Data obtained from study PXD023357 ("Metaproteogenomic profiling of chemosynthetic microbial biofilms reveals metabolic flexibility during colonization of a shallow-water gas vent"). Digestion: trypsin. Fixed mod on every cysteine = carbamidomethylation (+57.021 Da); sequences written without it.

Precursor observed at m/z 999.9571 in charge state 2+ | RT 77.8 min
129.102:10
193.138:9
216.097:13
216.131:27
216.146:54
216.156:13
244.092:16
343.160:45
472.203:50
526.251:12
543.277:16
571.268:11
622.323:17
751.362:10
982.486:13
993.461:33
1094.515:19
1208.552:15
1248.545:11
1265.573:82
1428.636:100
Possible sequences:
  LDNEVYGNTGGQESGMSIK	very high, 99%
Precursor mass error: -0.2 ppm; Cleavages seen: 9 of 18; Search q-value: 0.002; Neutral mass: 1997.900 Da; Specificity: one end was not made by the enzyme
Matched peaks: 622.323: y6, 751.362: y7, 993.461: y10, 1094.515: y11, 1208.552: y12, 1265.573: y13, 1428.636: y14, 343.160: b3, 472.203: b4, 571.268: b5, 1248.545: b12, 129.102: y1-H2O, 543.277: a5, 216.097: NT internal, 244.092: NE internal